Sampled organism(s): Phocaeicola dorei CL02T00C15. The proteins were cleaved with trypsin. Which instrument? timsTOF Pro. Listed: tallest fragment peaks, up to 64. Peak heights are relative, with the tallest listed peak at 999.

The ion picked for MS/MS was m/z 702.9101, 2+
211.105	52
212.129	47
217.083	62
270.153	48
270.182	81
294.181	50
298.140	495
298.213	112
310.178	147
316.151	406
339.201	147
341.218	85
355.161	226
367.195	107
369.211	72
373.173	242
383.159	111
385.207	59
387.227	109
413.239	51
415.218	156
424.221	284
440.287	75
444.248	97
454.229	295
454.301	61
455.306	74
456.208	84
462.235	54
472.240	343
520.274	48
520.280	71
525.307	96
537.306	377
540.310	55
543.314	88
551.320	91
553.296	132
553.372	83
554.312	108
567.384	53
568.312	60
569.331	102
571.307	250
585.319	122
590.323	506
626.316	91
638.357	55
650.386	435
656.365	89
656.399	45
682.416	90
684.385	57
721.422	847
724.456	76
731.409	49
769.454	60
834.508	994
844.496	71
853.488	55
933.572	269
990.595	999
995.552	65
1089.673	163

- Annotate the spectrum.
  - y2+ +YK, 310.178
- y3+ +N, 424.221
- y4+ +L, 537.306
- y5+ +I, 650.386
- y6+ +A, 721.422
- y7+ +L, 834.508
- y8+ +V, 933.572
- y9+ +G, 990.595
- y10+ +V, 1089.673
- b3+ +VSE, 316.151
- b4+ +V, 415.218
- b5+ +G, 472.240
- b6+ +V, 571.307
- b7+ +L, 684.385
- y4-NH3+, 520.280
- b3-H2O+, 298.140
- b5-H2O+, 454.229
- b6-H2O+, 553.296
- a5+, 444.248
- a6+, 543.314
- a7+, 656.399
- int SE, 217.083
- int GVL, 270.182
- int LAI, 298.213
- int ILN, 341.218
- int SEVG, 373.173
- int EVGV, 385.207

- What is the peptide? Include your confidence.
  VSEVGVLAILNYK (firm, 99%)

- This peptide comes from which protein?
  NigD-like C-terminal beta sandwich domain-containing protein (CE91St7_28160, A0A076IR86), residues 103 to 115.

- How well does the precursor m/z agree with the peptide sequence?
  That is an error of +2.3 ppm, since the calculated m/z is 702.9085.